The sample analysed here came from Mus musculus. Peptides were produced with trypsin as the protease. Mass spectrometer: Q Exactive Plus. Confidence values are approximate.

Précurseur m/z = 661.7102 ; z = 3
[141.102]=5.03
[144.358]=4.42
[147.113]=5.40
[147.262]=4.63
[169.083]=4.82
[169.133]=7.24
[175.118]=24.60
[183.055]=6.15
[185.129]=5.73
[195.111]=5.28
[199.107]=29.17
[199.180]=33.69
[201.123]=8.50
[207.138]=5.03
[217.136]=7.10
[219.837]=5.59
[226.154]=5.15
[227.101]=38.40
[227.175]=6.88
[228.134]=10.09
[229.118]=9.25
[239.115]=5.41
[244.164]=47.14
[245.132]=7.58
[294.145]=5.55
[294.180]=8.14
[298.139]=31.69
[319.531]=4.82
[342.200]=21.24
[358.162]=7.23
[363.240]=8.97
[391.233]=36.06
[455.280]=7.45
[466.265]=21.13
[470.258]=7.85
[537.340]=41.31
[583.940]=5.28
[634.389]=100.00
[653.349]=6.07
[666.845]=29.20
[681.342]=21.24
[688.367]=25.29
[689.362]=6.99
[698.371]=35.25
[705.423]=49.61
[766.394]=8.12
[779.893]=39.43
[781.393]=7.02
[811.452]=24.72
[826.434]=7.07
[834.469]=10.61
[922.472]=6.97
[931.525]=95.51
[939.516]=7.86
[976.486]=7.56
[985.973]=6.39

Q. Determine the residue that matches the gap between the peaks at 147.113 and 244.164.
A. The observed gap, 97.051, agrees with the residue mass of proline (P), 97.053.

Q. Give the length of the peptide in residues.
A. A total of 18 residues.

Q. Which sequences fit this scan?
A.
#1 LLDLENIQIPEAPPPVPK [almost certain]

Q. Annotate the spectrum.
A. {"y1+": 147.113, "int PP": 195.111, "int PE-CO": 199.107, "a2+": 199.180, "int LD-CO": 201.123, "y2-H2O+": 226.154, "int PE": 227.101, "b2+": 227.175, "int NI": 228.134, "int LD": 229.118, "y2+": 244.164, "int PPV": 294.180, "int PEA": 298.139, "b3+": 342.200, "int DLE": 358.162, "int PPPV": 391.233, "b4+": 455.280, "y9++": 466.265, "int LENI": 470.258, "y5+": 537.340, "y6+": 634.389, "b6-NH3+": 681.342, "b6+": 698.371, "y7+": 705.423, "b7+": 811.452, "y8+": 834.469, "b8-NH3+": 922.472, "y9+": 931.525, "b8+": 939.516}